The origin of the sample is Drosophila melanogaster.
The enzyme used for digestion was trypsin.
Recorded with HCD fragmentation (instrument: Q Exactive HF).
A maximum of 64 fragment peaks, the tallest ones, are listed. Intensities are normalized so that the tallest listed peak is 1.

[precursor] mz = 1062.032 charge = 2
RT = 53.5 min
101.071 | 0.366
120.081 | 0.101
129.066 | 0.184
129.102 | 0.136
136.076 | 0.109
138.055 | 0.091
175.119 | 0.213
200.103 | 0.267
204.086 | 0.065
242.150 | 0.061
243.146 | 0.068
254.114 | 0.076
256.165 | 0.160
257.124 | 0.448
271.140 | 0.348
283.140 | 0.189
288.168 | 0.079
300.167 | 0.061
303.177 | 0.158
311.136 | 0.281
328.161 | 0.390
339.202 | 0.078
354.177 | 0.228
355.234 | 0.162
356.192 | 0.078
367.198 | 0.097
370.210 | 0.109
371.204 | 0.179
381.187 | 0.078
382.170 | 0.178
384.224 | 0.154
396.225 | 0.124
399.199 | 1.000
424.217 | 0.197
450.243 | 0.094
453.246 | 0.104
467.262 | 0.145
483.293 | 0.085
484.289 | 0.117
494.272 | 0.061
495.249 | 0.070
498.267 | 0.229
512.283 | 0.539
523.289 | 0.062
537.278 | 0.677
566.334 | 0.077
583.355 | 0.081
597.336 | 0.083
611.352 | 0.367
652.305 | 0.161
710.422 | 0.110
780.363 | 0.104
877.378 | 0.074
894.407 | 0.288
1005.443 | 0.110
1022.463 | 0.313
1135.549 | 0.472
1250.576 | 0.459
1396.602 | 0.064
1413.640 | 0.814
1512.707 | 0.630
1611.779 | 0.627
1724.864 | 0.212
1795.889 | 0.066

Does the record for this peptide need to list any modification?
No.

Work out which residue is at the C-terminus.
Arginine, i.e. R.

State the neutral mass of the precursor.
It is 2122.049 Da, since (m/z − 1.00728) × 2 gives that value.

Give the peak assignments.
b5	399.199
y11	1413.640
y4	537.278
y12	1512.707
y13	1611.779
b6	512.283
y9	1135.549
y10	1250.576
b3	257.124
b4	328.161
b7	611.352
a2	101.071
internal AQA	271.140
y8	1022.463
y7	894.407
b4-NH3	311.136
internal AQ	200.103
y1	175.119
y14	1724.864
b2	129.066
a5	371.204
b5-NH3	382.170
internal AAIV	355.234
y5	652.305
internal AAI	256.165
y2	303.177
internal QAAI	384.224
a6	484.289
b8	710.422
y8-NH3	1005.443
immonium Y	136.076
y6	780.363
immonium F	120.081
y3	450.243
a7	583.355
b5-H2O	381.187
internal IQN	356.192
y7-NH3	877.378
y15	1795.889
y11-NH3	1396.602
b6-H2O	494.272
a4	300.167
internal IQ	242.150

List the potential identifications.
GAQAAIVVYDIQNQDSFQR
Conf.: confident, 99%

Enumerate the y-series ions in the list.
y1, y2, y3, y4, y5, y6, y7, y8, y9, y10, y11, y12, y13, y14 and y15.

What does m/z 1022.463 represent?
m/z 1022.463 corresponds to y8, i.e. the last 8 residues (QNQDSFQR), charge 1+.